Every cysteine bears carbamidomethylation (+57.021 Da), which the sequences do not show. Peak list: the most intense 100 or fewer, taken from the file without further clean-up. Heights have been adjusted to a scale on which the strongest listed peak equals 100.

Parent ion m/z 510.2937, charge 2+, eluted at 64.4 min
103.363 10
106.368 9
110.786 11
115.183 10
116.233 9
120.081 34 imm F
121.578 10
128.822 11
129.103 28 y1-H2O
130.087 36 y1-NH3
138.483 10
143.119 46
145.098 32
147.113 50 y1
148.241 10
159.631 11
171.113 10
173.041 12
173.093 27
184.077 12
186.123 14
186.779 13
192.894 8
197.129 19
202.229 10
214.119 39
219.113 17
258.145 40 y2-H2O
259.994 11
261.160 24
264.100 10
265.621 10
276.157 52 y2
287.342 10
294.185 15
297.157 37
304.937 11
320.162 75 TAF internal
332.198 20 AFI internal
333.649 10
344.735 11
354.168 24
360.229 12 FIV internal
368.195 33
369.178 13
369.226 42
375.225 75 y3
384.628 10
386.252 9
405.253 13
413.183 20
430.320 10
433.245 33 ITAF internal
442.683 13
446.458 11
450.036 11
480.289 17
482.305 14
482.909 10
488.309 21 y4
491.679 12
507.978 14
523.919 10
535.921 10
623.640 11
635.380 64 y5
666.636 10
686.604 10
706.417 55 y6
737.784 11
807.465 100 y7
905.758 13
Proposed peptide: [Acetyl]-GITAFIVEK, probability 99%
PTMs: acetylation on the N-terminus; Molecular formula: C48H78N10O14; Calculated mass: 1018.5699 Da; Share of listed intensity explained: 45%; Bonds covered: 7 of 8; Organism: Homo sapiens; Observed mass: 1018.573 Da; Residues the ladder does not order: G1-I2

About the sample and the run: Sample organism: Homo sapiens. Sample details: clinical group: histologically normal; time: adult; material: heart; extract: basic reversed-phase peptide fractionation; method: basic reversed-phase fractionation, LTQ Orbitrap Velos; fraction: 21. Peptides were produced with trypsin as the protease. Fragmentation technique: HCD.